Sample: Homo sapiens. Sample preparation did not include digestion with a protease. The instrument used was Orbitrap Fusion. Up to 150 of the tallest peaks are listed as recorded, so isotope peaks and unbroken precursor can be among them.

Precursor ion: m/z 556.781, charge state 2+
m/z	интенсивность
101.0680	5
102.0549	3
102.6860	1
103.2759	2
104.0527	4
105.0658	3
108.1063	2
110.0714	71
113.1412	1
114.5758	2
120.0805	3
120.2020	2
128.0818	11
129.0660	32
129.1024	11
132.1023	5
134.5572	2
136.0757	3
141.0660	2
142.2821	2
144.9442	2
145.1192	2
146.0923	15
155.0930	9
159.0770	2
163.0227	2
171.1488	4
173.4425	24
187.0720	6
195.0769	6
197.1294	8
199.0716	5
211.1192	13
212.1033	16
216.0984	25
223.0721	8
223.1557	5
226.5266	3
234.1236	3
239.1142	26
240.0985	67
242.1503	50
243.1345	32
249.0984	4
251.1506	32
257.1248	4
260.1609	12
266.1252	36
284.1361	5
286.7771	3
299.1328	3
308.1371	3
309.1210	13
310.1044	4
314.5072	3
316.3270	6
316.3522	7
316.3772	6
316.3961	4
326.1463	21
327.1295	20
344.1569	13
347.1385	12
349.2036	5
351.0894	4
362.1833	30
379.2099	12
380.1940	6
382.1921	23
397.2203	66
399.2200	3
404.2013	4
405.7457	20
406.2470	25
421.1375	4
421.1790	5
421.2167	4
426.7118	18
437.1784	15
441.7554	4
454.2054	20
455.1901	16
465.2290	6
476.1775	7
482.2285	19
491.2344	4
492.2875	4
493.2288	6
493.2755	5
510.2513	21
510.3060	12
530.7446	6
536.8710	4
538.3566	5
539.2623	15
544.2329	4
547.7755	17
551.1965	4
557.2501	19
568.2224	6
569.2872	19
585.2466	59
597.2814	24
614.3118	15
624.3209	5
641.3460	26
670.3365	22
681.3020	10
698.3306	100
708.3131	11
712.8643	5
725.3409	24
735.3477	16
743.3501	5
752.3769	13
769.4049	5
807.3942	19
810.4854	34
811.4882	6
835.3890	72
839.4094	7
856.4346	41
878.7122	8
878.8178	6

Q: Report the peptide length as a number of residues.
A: 9 residues.

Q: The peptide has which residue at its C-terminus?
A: Leucine or isoleucine [L/I].

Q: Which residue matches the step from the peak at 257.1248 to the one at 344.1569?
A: Observed 87.0321, residue mass 87.0320, matched to serine (S).

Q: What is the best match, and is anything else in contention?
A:
* QQSQMLHQL [very strong, 99%]

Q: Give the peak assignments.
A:
Imm-M: 104.0527
Imm-H: 110.0714
y1: 132.1023
internal QS: 216.0984
internal LH-CO: 223.1557
b2-H2O: 239.1142
b2-NH3: 240.0985
y2-H2O: 242.1503
y2-NH3: 243.1345
internal LH: 251.1506
b2: 257.1248
y2: 260.1609
internal HQ: 266.1252
b3-H2O: 326.1463
b3-NH3: 327.1295
b3: 344.1569
internal SQM: 347.1385
y3-H2O: 379.2099
y3-NH3: 380.1940
internal MLH: 382.1921
y3: 397.2203
b4-H2O: 454.2054
b4-NH3: 455.1901
b8-H2O 2+: 482.2285
b8 2+: 491.2344
y4-NH3: 493.2755
internal QMLH: 510.2513
y4: 510.3060
parent-H2O 2+: 547.7755
b5-H2O: 585.2466
y5-NH3: 624.3209
y5: 641.3460
b6-H2O: 698.3306
y6-NH3: 752.3769
y6: 769.4049
b7-H2O: 835.3890
y7-NH3: 839.4094
y7: 856.4346

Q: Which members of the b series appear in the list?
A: b2, b3 and b8.